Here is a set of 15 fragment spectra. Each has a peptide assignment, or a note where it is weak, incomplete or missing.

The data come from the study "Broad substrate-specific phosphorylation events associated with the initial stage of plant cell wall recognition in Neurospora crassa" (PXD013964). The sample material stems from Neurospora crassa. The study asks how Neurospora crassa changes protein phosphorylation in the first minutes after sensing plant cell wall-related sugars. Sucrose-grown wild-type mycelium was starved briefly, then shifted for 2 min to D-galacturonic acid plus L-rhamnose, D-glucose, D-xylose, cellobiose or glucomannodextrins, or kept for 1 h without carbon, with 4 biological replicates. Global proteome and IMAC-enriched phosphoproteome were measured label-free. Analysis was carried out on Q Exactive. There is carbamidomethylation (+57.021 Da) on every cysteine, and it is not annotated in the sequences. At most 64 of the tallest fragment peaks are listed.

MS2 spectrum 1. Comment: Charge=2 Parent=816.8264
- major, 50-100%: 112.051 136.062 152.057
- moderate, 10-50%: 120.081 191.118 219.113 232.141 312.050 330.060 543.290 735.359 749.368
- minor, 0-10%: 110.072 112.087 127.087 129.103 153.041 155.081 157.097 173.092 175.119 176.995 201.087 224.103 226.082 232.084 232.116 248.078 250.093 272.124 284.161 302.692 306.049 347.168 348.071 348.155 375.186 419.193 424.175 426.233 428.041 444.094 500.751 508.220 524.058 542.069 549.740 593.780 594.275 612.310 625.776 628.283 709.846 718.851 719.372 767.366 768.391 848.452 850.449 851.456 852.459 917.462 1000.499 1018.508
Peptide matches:
1. FAEATS[+79.9663]VHS[+79.9663]PVDGR: high
2. FAEAT[+79.9663]SVHS[+79.9663]PVDGR: very low
The fragments leave the site open.
Modified residues: phosphorylation on S6 and phosphorylation on S9 | Mass error: +0.0 ppm | Explained intensity: 25% | Bond coverage: 8 of 13
Ion assignments, assuming the first:
110.072,imm H
112.087,imm R-NH3
120.081,imm F
175.119,y1
191.118,a2
219.113,b2
232.141,y2
272.124,internal-AEA
347.168,y3
348.155,b3
375.186,y7-H3PO4 2+
419.193,b4
424.175,y7 2+
508.220,y9-H3PO4 2+
543.290,y5
612.310,y6-H3PO4
749.368,y7-H3PO4

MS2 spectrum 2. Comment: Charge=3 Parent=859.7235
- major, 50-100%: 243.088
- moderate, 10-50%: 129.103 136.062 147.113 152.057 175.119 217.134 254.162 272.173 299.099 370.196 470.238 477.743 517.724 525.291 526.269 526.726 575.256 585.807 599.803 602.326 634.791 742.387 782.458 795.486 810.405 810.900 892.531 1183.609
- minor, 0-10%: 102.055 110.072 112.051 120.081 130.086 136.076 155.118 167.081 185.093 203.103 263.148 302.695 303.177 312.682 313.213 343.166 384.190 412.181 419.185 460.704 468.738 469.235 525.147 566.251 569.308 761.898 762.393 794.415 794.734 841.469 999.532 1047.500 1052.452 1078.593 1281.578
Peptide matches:
1. RRET[+79.9663]VDTNPFPSSAVAS[+79.9663]PTTAGR: very high
Modified residues: phosphorylation on T4 and phosphorylation on S17 | Mass error: +2.5 ppm | Explained intensity: 45% | Bond coverage: 8 of 22
Ion assignments:
102.055,imm E
120.081,imm F
167.081,internal-PS-H2O
175.119,y1
185.093,internal-PS
203.103,internal-TT
263.148,b4-H3PO4 2+
303.177,y3
312.682,b5-H3PO4 2+
313.213,b2
343.166,internal-PSSA
370.196,b6-H3PO4 2+
419.185,b6 2+
460.704,b7-H2O 2+
477.743,b8-H3PO4 2+
517.724,b8-H2O 2+
525.291,b4-H3PO4
526.269,b9-H3PO4 2+
526.726,b8 2+
566.251,b9-H2O 2+
575.256,b9 2+
599.803,b10-H3PO4 2+
602.326,y6
742.387,y8-H3PO4
999.532,y11-H3PO4
1052.452,b8
1183.609,y13-H3PO4
1281.578,y13

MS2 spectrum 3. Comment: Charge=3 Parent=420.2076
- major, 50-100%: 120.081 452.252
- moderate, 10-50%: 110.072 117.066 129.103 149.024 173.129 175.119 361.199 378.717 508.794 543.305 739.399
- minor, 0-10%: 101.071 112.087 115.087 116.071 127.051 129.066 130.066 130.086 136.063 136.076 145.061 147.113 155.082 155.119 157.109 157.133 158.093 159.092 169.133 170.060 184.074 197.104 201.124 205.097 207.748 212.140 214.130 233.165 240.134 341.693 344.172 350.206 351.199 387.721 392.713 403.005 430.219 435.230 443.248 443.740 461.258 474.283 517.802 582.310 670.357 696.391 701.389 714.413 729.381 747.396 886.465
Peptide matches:
1. GSLFGRLS[+79.9663]WR: very high
Modified residues: phosphorylation on S8 | Mass error: -0.8 ppm | Explained intensity: 65% | Bond coverage: 3 of 9
Ion assignments:
112.087,imm R-NH3
117.066,a2
120.081,imm F
127.051,b2-H2O
145.061,b2
157.109,y1-H2O
158.093,y1-NH3
159.092,imm W
173.129,internal-SL-CO
175.119,y1
201.124,internal-SL
205.097,internal-FG
214.130,internal-GR
240.134,b3-H2O
344.172,y2-NH3
350.206,y5-H3PO4 2+
361.199,y2
378.717,y6-H3PO4 2+
430.219,y3-H3PO4
452.252,y7-H3PO4 2+
474.283,internal-LFGR
508.794,y8-H3PO4 2+
543.305,y4-H3PO4
714.413,b7-NH3

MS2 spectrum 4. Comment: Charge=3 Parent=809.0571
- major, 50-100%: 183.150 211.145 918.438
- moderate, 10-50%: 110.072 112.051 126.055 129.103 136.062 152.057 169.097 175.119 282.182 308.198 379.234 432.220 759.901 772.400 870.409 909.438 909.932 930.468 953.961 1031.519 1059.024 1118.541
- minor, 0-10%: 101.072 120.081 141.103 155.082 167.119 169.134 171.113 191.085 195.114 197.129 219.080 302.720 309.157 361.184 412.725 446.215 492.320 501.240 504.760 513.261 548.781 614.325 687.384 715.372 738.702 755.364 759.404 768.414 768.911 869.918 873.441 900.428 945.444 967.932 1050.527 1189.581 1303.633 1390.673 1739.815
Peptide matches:
1. LPPIAPPNHSNASTGTGTLS[+79.9663]AGER: very high
Modified residues: phosphorylation on S20 | Mass error: +2.5 ppm | Explained intensity: 67% | Bond coverage: 6 of 23
Ion assignments:
110.072,imm H
141.103,internal-AP-CO
167.119,internal-PP-CO
169.097,internal-AP
175.119,y1
183.150,a2
195.114,internal-PP
211.145,b2
282.182,internal-PIA
308.198,b3
309.157,internal-PPN
361.184,y3
379.234,internal-PPIA
432.220,y4
446.215,internal-PPNH
492.320,b5
501.240,y5-H3PO4
614.325,y6-H3PO4
715.372,y7-H3PO4
772.400,y8-H3PO4
869.918,y18-H3PO4 2+
870.409,y18-H3PO4 2+ 13C
873.441,y9-H3PO4
918.438,y19-H3PO4 2+
930.468,y10-H3PO4
953.961,y20-H3PO4 2+
1031.519,y11-H3PO4
1059.024,y22-H3PO4 2+
1118.541,y12-H3PO4
1189.581,y13-H3PO4
1303.633,y14-H3PO4

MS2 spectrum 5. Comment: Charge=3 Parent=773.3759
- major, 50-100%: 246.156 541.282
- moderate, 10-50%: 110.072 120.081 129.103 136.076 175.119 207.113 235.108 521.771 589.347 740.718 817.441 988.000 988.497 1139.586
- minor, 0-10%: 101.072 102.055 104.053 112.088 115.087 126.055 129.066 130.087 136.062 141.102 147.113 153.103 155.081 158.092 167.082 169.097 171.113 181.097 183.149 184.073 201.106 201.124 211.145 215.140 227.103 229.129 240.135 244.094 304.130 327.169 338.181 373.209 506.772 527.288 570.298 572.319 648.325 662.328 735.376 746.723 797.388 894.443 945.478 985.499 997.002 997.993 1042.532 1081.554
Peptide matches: no peptide assigned

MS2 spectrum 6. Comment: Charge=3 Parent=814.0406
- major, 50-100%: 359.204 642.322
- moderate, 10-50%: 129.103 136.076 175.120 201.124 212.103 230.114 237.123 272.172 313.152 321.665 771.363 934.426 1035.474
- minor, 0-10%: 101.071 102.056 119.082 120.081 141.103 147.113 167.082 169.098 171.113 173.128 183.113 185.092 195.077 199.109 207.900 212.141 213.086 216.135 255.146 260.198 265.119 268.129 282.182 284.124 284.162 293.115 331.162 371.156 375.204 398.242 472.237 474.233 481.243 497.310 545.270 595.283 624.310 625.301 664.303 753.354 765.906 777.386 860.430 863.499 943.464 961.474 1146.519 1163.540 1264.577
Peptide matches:
1. KSS[+79.9663]IVS[+79.9663]ITTVTQTYEPADSPR: moderate
2. KS[+79.9663]SIVS[+79.9663]ITTVTQTYEPADSPR: very low
3. KSS[+79.9663]IVSIT[+79.9663]TVTQTYEPADSPR: very low
4. KSS[+79.9663]IVSITT[+79.9663]VTQTYEPADSPR: very low
The fragments leave the site open.
Ion assignments, assuming the first:
101.071,imm Q
102.056,imm E
136.076,imm Y
141.103,internal-PA-CO
167.082,internal-SP-H2O
169.098,internal-PA
173.128,internal-TV-CO
175.120,y1
183.113,internal-TV-H2O
185.092,internal-SP
199.109,b2-NH3
201.124,internal-TV
212.103,internal-TQ-H2O
216.135,b2
230.114,internal-TQ
237.123,internal-TY-CO
255.146,y2-NH3
265.119,internal-TY
272.172,y2
284.124,internal-PAD
293.115,internal-YE
313.152,y6-NH3 2+
321.665,y6 2+
331.162,internal-TQT
359.204,y3
371.156,internal-PADS
398.242,b4-H3PO4
474.233,y4
497.310,b5-H3PO4
545.270,y5
595.283,b5
624.310,y6-H2O
625.301,y6-NH3
642.322,y6
664.303,b6-H3PO4
753.354,y7-H2O
771.363,y7
777.386,b7-H3PO4
934.426,y8
1035.474,y9
1146.519,y10-NH3
1163.540,y10
1264.577,y11

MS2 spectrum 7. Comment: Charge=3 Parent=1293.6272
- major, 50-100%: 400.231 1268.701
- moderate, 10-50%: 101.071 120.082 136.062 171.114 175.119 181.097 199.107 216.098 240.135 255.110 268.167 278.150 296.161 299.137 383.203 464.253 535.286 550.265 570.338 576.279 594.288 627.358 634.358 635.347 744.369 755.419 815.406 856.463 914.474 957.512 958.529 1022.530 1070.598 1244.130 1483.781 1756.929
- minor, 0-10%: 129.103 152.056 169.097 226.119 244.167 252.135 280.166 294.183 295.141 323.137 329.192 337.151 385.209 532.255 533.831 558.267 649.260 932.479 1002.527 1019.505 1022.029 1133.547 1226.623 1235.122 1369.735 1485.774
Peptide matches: none found

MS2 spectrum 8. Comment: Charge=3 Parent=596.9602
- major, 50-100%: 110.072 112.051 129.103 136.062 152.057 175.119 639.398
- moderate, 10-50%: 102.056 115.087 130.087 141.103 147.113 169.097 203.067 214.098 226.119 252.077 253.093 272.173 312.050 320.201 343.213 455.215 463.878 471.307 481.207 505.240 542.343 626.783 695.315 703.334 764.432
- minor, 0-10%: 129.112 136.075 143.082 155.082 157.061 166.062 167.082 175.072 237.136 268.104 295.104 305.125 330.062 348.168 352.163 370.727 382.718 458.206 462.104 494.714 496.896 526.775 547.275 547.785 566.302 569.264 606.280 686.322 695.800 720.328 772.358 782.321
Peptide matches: no confident match

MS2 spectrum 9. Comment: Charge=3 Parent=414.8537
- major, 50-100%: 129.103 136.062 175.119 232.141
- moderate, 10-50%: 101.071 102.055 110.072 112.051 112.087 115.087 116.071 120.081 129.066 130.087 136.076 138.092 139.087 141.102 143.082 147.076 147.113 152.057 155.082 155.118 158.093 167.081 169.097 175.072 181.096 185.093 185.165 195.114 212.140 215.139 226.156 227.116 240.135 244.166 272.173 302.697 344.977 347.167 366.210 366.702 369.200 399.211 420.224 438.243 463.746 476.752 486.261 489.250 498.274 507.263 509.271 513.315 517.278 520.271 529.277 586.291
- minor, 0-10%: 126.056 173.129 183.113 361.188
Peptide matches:
1. SSSRPTS[+79.9663]IDGR: moderate
2. SSSRPT[+79.9663]SIDGR: very low
3. SSS[+79.9663]RPTSIDGR: very low
The fragments leave the site open.
Ion assignments, assuming the first:
112.087,imm R-NH3
147.076,a2
158.093,y1-NH3
175.072,b2
175.119,y1
232.141,y2
347.167,y3
529.277,y5-H3PO4

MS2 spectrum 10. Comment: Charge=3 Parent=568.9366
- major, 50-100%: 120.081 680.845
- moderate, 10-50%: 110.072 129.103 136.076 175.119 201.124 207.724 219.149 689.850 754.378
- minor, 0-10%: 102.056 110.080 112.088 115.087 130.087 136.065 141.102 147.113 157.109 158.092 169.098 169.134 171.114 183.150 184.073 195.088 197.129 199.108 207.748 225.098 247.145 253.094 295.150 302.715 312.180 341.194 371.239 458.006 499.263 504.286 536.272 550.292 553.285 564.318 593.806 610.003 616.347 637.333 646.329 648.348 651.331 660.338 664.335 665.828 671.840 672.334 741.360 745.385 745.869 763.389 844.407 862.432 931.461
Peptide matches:
1. VFSSVRS[+79.9663]PTQSHHR: low
2. VFSS[+79.9663]VRSPTQSHHR: very low
3. VFS[+79.9663]SVRSPTQSHHR: very low
The fragments leave the site open.
Ion assignments, assuming the first:
110.072,imm H
112.088,imm R-NH3
120.081,imm F
157.109,y1-H2O
158.092,y1-NH3
171.114,internal-PT-CO
175.119,y1
199.108,internal-PT
219.149,a2
225.098,internal-SH
247.145,b2
295.150,y2-NH3
312.180,y2
536.272,y4
637.333,y11-H3PO4 2+
646.329,y5-H2O
664.335,y5
680.845,y12-H3PO4 2+
754.378,y13-H3PO4 2+
862.432,y7
931.461,y8-H3PO4

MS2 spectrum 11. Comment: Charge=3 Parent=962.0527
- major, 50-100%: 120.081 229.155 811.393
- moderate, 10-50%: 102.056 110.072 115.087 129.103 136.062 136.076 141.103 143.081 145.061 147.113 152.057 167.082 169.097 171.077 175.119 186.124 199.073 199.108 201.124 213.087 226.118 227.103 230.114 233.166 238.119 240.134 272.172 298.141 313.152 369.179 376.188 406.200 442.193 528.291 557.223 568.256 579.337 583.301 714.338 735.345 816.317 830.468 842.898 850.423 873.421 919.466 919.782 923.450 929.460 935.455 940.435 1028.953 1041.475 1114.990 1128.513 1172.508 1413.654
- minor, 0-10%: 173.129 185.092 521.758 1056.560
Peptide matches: none found

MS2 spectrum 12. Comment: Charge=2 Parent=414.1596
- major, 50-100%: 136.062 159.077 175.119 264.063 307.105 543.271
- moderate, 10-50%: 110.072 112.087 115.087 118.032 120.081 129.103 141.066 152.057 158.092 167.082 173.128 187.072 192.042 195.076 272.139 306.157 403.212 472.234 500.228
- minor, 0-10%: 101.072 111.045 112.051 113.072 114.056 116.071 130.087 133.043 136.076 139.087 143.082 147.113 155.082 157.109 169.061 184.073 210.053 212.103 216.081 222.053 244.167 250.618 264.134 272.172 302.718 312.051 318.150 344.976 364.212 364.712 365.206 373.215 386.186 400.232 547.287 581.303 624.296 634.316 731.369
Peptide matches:
1. DAAS[+79.9663]PMR: very high
Modified residues: phosphorylation on S4 | Mass error: +0.2 ppm | Explained intensity: 39% | Bond coverage: 4 of 6
Ion assignments:
112.087,imm R-NH3
157.109,y1-H2O
158.092,y1-NH3
159.077,a2
169.061,b2-H2O
175.119,y1
187.072,b2
272.139,y5-H3PO4 2+
306.157,y2
386.186,y3-NH3
403.212,y3
472.234,y4-H3PO4
543.271,y5-H3PO4

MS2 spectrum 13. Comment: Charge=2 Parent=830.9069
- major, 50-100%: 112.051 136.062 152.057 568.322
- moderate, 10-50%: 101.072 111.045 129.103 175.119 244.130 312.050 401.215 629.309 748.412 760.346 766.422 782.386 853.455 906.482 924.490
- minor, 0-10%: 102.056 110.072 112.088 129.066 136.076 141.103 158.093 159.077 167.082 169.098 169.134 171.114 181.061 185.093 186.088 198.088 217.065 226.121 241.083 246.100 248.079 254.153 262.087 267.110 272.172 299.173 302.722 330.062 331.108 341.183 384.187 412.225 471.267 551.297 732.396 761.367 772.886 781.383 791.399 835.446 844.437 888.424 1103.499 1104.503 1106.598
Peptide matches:
1. LGQGTSIAS[+79.9663]PTPPAQR: low
2. LGQGTS[+79.9663]IASPTPPAQR: low
The fragments leave the site open.
Ion assignments, assuming the first:
101.072,imm Q
112.088,imm R-NH3
158.093,y1-NH3
171.114,b2
175.119,y1
299.173,b3
471.267,y4
551.297,y5-NH3
568.322,y5
748.412,y7-H2O
766.422,y7
835.446,y8-H3PO4
906.482,y9-H3PO4
1106.598,y11-H3PO4

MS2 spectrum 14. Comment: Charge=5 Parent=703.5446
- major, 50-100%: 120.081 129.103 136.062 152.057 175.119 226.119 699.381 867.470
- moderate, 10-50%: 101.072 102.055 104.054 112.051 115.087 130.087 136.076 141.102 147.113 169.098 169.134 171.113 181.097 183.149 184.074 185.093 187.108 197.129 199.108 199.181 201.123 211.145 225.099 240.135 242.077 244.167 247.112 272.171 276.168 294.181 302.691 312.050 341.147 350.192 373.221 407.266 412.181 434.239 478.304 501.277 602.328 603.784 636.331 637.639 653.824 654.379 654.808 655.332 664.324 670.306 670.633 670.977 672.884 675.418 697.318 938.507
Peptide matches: unassigned

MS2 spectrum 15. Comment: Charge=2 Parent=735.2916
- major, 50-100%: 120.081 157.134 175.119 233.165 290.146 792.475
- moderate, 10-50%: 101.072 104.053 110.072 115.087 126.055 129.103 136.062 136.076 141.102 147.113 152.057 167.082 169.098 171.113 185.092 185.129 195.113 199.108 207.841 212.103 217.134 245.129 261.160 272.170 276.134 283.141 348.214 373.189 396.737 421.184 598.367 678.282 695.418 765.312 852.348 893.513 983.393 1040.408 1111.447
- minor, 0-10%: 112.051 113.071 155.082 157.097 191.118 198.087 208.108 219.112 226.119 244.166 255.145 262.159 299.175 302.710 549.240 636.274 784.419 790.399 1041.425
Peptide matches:
1. IFAGMSSGS[+79.9663]FDDR: moderate
2. IFAGMSS[+79.9663]GSFDDR: very low
The fragments leave the site open.
Ion assignments, assuming the first:
104.053,imm M
120.081,imm F
175.119,y1
233.165,a2
261.160,b2
262.159,b2 13C
276.134,internal-FAG
290.146,y2
678.282,y6-H3PO4
765.312,y7-H3PO4
852.348,y8-H3PO4
983.393,y9-H3PO4
1040.408,y10-H3PO4
1041.425,y10-H3PO4 13C
1111.447,y11-H3PO4